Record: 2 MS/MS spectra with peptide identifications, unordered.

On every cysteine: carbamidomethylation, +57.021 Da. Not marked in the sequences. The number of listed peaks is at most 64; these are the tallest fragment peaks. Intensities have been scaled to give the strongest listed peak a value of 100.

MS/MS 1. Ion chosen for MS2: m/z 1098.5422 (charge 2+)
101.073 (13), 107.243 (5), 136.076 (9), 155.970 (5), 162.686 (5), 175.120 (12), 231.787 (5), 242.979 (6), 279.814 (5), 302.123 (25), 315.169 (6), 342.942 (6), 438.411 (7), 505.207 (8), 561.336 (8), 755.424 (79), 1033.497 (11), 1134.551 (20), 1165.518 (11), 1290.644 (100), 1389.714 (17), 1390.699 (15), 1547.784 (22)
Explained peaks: 1290.64 is y12, 755.42 is y7, 1547.78 is y15, 1134.55 is y10, 1389.71 is y13, 101.07 is immonium Q, 175.12 is y1, 1033.50 is y9, 136.08 is immonium Y, 561.34 is y5, 315.17 is SAVG internal
ID: YSQGNVSAVGVTYDGHTALTR, 0.90
Modified residues: none
Mass error: +4.2 ppm
Backbone bonds with an ion: 8 of 20
Neutral mass: 2195.070 Da
Residues the ladder does not order: Y1-V6, S7-A8, G10-V11, Y13-D14, G15-H16, T17-T20

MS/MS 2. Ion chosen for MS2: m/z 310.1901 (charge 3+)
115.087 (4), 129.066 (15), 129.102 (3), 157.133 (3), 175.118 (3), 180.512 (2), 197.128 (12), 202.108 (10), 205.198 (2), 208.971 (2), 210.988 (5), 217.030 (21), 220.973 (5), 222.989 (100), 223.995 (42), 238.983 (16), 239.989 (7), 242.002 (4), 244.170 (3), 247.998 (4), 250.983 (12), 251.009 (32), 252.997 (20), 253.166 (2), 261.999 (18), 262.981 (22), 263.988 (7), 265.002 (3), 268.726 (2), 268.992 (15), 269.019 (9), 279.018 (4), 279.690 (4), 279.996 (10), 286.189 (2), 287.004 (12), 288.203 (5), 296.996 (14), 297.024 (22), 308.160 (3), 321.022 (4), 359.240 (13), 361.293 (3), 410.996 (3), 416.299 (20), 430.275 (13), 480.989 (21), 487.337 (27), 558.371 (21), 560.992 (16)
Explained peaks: 487.34 is y4, 558.37 is y5, 359.24 is y3, 288.20 is y2, 279.69 is y5^2, 175.12 is y1, 244.17 is y4^2
ID: QIEAKALR, 0.90
Modified residues: none
Mass error: -1.8 ppm
Backbone bonds with an ion: 5 of 7
Neutral mass: 927.548 Da
Residues the ladder does not order: Q1-E3

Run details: The enzyme used for digestion was trypsin. The peptides were measured on Q Exactive.